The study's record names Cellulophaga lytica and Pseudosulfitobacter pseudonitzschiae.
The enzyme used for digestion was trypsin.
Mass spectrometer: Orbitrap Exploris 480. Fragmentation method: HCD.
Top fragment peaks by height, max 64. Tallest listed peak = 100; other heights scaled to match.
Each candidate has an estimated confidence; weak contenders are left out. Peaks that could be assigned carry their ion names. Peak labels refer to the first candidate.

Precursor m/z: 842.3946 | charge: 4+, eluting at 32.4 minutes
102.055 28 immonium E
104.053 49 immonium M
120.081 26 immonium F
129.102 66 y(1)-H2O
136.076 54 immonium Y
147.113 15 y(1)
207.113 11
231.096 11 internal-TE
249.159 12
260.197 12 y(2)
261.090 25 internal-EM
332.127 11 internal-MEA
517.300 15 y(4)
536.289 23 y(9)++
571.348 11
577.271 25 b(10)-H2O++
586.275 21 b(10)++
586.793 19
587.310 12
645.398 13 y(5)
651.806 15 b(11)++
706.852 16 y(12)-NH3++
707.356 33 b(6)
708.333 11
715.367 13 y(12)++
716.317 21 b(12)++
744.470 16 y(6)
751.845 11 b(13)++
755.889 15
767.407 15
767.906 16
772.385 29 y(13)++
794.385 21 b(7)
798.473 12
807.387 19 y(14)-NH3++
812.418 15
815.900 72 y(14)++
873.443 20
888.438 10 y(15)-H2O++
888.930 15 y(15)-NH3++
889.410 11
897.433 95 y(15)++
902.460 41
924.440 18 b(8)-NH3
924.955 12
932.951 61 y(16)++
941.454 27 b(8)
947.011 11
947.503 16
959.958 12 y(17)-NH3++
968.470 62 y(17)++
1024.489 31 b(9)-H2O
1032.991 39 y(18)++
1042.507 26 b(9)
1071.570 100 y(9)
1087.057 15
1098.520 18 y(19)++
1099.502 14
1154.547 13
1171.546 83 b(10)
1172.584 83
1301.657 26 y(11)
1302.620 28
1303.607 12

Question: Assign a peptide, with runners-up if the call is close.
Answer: KLGYNMSFTEMEAAYSNQETPDDVKEQLK
Match probability: 99%

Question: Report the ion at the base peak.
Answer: Peak m/z 1071.570 -> y(9): the last 9 residues (PDDVKEQLK), charge 1+.

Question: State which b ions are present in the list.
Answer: b6, b7, b8, b9, b10, b11, b12 and b13.